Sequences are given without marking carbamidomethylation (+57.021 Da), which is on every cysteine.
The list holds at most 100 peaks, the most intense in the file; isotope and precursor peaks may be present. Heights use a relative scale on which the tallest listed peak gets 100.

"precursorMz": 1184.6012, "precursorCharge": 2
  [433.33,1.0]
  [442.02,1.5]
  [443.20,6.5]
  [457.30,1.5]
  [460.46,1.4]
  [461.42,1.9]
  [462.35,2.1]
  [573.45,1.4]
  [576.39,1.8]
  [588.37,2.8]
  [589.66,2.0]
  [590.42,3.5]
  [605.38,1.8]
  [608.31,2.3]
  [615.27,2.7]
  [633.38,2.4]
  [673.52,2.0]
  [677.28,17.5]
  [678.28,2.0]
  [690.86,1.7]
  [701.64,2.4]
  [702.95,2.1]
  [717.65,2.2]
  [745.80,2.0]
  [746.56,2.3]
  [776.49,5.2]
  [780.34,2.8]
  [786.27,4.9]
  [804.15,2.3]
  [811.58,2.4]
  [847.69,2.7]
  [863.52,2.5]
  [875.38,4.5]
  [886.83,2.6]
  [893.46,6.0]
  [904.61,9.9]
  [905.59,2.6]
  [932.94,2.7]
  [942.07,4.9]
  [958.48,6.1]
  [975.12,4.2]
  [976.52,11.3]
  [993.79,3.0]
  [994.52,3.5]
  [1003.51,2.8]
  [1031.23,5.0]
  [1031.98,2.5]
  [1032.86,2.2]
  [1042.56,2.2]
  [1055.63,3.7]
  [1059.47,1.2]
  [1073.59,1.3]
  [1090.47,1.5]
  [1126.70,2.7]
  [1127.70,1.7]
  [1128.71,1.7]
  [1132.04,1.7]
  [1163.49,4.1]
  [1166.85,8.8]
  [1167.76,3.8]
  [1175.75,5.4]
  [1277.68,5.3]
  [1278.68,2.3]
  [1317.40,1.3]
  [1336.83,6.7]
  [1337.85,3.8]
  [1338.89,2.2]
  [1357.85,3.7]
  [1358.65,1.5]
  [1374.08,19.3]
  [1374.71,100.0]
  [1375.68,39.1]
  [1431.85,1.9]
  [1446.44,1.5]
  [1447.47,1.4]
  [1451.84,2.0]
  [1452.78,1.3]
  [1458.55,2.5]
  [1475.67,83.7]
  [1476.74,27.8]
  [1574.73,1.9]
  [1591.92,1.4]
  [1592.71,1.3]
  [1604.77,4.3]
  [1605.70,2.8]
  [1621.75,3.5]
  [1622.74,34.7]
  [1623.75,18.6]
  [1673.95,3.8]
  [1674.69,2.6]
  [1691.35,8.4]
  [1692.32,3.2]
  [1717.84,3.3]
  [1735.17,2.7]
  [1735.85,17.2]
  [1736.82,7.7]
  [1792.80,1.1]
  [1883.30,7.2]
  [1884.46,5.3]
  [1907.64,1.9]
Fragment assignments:
462.35 y4
677.28 y6 +TN
776.49 y7 +V
904.61 y8 +Q
1003.51 y9 +V
1163.49 y10 +C
1277.68 y11 +N
1374.71 y12 +P
1475.67 y13 +T
1622.74 y14 +F
1735.85 y15 +L
942.07 y16 2+ +F
633.38 b6
746.56 b7 +L
893.46 b8 +F
994.52 b9 +T
1604.77 y14-H2O
1717.84 y15-H2O
615.27 b6-H2O
875.38 b8-H2O
976.52 b9-H2O
1673.95 b15-H2O
1674.69 b15-NH3
1175.75 prec-H2O 2+
678.28 y6 isotope
905.59 y8 isotope
1278.68 y11 isotope
1375.68 y12 isotope
1476.74 y13 isotope
1623.75 y14 isotope
1736.82 y15 isotope
Leading candidate: IGDSIFLFTPNCVQVTNSLSR - firm
Monoisotopic mass: 2367.1893 Da | Mass error: -0.6 ppm | Share of listed intensity explained: 68% | Backbone bonds with an ion: 12 of 20 | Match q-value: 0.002 | Protein: Cell division protein SepF (sepF, B1XQL0) | Position in protein: 146-166

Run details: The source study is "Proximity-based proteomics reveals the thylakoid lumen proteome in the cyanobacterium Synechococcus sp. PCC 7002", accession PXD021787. Species listed for the study: Synechococcus sp. and Picosynechococcus sp. PCC 7002. Conditions of this sample: strain: PCC 7002; material: cells; medium: A+ medium, 37 °C, continuous light; treatment: biotin-phenol 2.5 mM 30 min then H2O2 10 mM 1 min (APEX2 labelling); extract: streptavidin enrichment of biotinylated proteins, on-bead trypsin digest. Protease: trypsin. The instrument used was Q Exactive HF-X. Fragment m/z values are accurate only to about 0.5.